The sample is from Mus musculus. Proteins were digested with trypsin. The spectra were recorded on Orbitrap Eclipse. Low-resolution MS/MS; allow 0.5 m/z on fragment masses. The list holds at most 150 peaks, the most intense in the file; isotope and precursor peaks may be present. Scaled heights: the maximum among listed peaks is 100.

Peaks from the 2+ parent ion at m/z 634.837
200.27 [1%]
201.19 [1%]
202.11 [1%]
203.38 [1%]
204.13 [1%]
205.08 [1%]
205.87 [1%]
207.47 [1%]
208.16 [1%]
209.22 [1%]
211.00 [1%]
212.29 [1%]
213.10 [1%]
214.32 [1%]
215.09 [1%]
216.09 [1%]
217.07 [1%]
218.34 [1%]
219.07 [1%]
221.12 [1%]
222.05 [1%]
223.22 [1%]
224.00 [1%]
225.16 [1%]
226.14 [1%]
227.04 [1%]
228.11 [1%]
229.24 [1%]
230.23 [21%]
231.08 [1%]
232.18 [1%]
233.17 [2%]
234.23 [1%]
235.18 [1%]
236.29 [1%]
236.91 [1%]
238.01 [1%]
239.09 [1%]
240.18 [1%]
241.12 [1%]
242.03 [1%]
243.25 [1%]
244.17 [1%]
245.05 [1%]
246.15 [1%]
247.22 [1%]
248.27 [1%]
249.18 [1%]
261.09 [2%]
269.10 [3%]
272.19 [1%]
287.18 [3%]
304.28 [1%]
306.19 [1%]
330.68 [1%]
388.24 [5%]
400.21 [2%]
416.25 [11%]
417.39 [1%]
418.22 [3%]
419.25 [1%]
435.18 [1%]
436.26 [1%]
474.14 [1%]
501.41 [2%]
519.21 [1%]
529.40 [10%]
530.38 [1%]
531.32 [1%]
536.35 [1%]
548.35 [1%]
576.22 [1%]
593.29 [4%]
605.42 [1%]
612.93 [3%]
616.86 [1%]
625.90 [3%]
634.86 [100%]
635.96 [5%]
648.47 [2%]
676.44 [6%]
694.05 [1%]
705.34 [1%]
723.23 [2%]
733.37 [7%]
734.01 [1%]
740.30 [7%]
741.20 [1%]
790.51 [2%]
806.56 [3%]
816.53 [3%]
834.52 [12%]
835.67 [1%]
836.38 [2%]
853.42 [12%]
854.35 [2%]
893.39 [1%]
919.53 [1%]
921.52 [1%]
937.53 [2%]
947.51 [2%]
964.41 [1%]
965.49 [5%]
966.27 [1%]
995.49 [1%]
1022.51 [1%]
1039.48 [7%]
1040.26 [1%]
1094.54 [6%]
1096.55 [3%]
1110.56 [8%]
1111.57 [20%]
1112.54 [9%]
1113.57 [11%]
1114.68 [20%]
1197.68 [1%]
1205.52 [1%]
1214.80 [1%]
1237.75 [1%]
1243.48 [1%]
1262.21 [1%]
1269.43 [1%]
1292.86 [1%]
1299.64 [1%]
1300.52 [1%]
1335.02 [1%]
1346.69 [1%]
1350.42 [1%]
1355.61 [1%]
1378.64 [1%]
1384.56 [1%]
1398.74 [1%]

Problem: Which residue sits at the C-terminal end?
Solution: Arginine [R].

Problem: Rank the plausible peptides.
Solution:
#1 (+229.16)-WLFGTMER [0.99]

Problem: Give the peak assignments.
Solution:
- b(5), 834.52
- y(7), 853.42
- b(1), 416.25
- b(2), 529.40
- b(4), 733.37
- y(6), 740.30
- b(7), 1094.54
- b(3), 676.44
- b(6), 965.49
- a(1), 388.24
- y(5), 593.29
- b(5)-18, 816.53
- a(5), 806.56
- y(2)-17, 287.18
- y(4)^2+, 269.10
- precursor-18^2+, 625.90
- a(2), 501.41
- a(6), 937.53
- y(6)-17, 723.23
- y(7)-17, 836.38
- b(6)-18, 947.51
- a(3), 648.47
- y(7) M+1, 854.35
- y(5)-17, 576.22
- y(2), 304.28
- b(1) M+1, 417.39
- y(3), 435.18
- b(5) M+1, 835.67
- y(4), 536.35
- y(4)-17, 519.21
- y(6) M+1, 741.20
- b(2) M+1, 530.38

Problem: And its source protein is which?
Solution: Choline/ethanolamine kinase (Chkb, O55229), residues 187 to 194.

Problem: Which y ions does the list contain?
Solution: y2, y3, y4, y5, y6 and y7.